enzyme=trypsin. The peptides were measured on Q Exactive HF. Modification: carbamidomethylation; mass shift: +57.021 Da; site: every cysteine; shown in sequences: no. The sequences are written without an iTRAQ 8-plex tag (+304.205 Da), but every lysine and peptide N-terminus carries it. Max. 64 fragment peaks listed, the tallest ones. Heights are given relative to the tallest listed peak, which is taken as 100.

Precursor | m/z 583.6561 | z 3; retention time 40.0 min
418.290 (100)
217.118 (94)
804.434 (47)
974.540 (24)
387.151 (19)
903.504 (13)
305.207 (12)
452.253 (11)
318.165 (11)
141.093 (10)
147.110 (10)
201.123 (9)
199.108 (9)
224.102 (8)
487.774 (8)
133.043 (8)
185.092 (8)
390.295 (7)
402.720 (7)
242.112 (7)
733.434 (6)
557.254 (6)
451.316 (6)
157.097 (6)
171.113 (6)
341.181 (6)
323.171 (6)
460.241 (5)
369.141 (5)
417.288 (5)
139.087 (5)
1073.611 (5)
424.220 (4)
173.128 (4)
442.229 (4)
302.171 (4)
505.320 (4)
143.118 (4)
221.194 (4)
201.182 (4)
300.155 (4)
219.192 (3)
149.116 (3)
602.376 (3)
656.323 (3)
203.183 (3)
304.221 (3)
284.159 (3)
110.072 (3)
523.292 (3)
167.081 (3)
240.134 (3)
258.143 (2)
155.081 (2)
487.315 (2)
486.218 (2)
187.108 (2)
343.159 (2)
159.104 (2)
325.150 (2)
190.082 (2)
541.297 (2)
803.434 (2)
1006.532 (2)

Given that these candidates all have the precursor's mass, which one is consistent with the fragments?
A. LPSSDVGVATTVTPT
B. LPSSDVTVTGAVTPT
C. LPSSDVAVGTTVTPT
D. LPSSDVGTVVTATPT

Chosen: C (LPSSDVAVGTTVTPT). Tally of matched b and y ions: 6 for A, 6 for B, 8 for C and 6 for D.

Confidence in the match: almost certain, 99%
Fragment matches: b1+ (418.290), y2+ (217.118), b5+ (804.434), b7+ (974.540), PSSD internal (387.151), b6+ (903.504), y3+ (318.165), TV internal (201.123), y2-H2O+ (199.108), PS internal (185.092), a1+ (390.295), PSSDVA internal (557.254), VG internal (157.097), VA internal (171.113), b8+ (1073.611), TV-CO internal (173.128), TTV internal (302.171), VA-CO internal (143.118), y3-H2O+ (300.155), b3+ (602.376), TTV-H2O internal (284.159), PS-H2O internal (167.081), VGT-H2O internal (240.134), VGT internal (258.143), PSSDV internal (486.218)